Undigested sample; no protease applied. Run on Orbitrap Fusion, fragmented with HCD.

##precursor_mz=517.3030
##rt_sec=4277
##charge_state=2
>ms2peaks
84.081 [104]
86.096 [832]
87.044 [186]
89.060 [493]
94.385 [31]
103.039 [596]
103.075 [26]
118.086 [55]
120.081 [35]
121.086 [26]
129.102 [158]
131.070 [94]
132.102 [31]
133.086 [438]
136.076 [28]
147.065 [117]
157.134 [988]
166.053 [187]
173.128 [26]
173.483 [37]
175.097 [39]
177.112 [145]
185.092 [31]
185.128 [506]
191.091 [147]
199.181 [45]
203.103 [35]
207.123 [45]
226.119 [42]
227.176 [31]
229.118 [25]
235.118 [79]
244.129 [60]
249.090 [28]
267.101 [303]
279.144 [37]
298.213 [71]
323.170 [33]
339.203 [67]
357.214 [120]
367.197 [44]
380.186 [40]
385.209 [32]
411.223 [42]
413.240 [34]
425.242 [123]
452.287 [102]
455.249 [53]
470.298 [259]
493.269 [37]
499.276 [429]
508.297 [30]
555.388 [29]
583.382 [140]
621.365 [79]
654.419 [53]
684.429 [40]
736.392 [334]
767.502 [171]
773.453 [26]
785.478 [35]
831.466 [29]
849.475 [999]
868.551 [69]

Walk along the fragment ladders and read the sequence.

Precursor (2+) at m/z 517.3030: neutral mass 1032.591 Da.

y-ion series, C-terminus onward, starting at 19.018 (water plus a proton):
y1 166.053: +147.035 = M(+15.99)
y2 267.101: +101.048 = T
y3 380.186: +113.085 = L/I
y4 493.269: +113.083 = L/I
y5 621.365: +128.096 = K
y6 736.392: +115.027 = D
y7 849.475: +113.083 = L/I
MH+ - last y ion: 184.12 = a mass that would fit A + L/I

Stepping through the b ions from the N-terminus, beginning from a proton (1.007):
b2 185.128: +184.121 = a mass that would fit A + L/I
b3 298.213: +113.085 = L/I
b4 413.240: +115.027 = D
b6 654.419: +241.179 = a mass that would fit K + L/I
b7 767.502: +113.083 = L/I
b8 868.551: +101.049 = T
Delta (MH+ - H2O - last b): 147.04 = M(+15.99)

Together the steps give <gap 184.121>LDKLLTM[Oxidation], with each open stretch written as its mass. Any L could be I.

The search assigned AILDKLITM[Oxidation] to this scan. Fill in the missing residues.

AI accounts for the 184.121 gap (calc. 184.121).
The peptide's calculated mass is 1032.589 Da.

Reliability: secure, 99%
Peak annotations: 84.081 immonium K-NH3, 86.096 immonium L/I, 157.134 a2, 166.053 y1, 185.128 b2, 199.181 int IL-CO, 203.103 y2-CH4SO, 227.176 int IL, 229.118 int LD, 244.129 int DK, 249.090 y2-H2O, 267.101 y2, 298.213 b3, 357.214 int LDK, 380.186 y3, 413.240 b4, 425.242 y7^2, 470.298 int ILDK, 493.269 y4, 508.297 prec-H2O^2, 621.365 y5, 654.419 b6, 736.392 y6, 767.502 b7, 785.478 y7-CH4SO, 831.466 y7-H2O, 849.475 y7, 868.551 b8